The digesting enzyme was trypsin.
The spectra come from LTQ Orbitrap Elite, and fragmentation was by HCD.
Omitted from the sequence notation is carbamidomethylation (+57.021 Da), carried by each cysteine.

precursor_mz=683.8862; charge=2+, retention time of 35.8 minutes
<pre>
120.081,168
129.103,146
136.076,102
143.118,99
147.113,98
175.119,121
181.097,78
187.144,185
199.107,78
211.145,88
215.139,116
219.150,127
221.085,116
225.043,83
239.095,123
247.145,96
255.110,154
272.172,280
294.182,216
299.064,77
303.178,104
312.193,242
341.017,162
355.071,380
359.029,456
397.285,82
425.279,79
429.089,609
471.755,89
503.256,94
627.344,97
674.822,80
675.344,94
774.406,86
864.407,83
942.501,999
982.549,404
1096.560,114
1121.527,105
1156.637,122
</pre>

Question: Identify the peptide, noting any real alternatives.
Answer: LPTLPATAGIQER
Est. probability: 0.99
Other candidates: none in contention

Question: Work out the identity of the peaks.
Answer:
942.501,y9
312.193,b3
294.182,b3-18
1156.637,y11
175.119,y1
627.344,y12^2+
471.755,y9^2+
211.145,b2
774.406,y7
397.285,a4
425.279,b4

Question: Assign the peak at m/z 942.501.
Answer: The ion observed at m/z 942.501 is y9. It represents the last 9 residues (PATAGIQER), charge 1+.

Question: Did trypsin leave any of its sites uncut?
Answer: None were missed.

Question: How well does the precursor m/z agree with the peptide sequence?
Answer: Theory gives m/z 683.8881; the error is then -2.8 ppm.